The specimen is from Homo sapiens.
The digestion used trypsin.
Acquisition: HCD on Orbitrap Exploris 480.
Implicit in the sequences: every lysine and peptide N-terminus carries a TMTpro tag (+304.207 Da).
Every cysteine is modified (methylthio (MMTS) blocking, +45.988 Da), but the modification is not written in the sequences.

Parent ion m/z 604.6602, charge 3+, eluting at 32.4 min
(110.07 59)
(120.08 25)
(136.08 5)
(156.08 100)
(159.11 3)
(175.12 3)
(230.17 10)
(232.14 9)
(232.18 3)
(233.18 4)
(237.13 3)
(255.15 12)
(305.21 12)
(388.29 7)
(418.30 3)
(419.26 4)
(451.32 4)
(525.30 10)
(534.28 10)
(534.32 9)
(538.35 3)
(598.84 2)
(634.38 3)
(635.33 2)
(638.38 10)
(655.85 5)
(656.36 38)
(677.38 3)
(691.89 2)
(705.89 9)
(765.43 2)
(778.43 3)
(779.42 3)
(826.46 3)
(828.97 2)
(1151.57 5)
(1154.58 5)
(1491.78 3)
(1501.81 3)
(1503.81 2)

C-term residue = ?
Histidine, H.

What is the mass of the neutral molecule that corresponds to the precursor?
1810.959 Da, i.e. (m/z − 1.00728) × 3.

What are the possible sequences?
{"NDTKEDVFVH": "99%"}

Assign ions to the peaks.
110.07 -> H immonium, 120.08 -> F immonium, 156.08 -> y1, 237.13 -> y2-H2O, 255.15 -> y2, 305.21 -> intact tag, 419.26 -> b1, 534.28 -> b2, 534.32 -> b4++, 598.84 -> b5++, 635.33 -> b3, 656.36 -> b6++, 677.38 -> internal-KED, 705.89 -> b7++, 778.43 -> internal-DTKE, 779.42 -> b8++

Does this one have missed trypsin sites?
The peptide has 1, after K4.

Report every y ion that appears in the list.
y1 and y2.